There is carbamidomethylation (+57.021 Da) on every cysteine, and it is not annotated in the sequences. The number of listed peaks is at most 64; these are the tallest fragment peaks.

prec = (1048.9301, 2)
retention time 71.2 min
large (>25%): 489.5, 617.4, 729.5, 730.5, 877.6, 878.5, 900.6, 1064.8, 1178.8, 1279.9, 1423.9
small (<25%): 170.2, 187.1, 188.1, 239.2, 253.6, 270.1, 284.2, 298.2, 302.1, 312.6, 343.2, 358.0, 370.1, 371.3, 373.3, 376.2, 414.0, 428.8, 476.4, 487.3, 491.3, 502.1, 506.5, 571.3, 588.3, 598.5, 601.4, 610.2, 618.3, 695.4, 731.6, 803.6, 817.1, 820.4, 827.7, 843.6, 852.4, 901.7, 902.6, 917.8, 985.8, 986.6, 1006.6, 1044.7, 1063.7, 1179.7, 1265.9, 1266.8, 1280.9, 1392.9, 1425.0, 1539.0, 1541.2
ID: DATAQELEQGYAGEEGEDGQ
Match confidence: 90%
Elemental formula: C84H125N23O40 | Monoisotopic mass: 2095.8454 Da | Mass error: +0.1 ppm | Bond coverage: 5 of 19 | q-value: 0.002 | Organism: Deinococcus radiodurans | Neutral mass: 2095.846 Da
Fragment annotation: 187.1 is b2, 270.1 is b3-18, 302.1 is y3-17, 487.3 is b5, 588.3 is a6, 729.5 is b7, 820.4 is y8, 986.6 is b9

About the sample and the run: Enzyme: trypsin. The experiment used HCD for fragmentation. Fragment m/z values are accurate only to about 0.5.